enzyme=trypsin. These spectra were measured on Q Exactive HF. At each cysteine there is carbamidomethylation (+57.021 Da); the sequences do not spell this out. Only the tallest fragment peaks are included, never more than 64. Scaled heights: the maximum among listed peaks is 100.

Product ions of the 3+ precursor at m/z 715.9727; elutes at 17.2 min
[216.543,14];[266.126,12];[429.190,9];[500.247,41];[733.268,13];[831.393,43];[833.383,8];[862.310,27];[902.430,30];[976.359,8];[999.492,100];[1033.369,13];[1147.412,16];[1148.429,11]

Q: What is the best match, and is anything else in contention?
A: HQYSGCENGNPADNQDIAR
Confidence in the match: confident

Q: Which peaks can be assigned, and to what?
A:
831.393 y(7)
902.430 y(8)
999.492 y(9)
500.247 y(9)²⁺
266.126 b(2)
429.190 b(3)
733.268 b(6)
862.310 b(7)
976.359 b(8)
1033.369 b(9)
1147.412 b(10)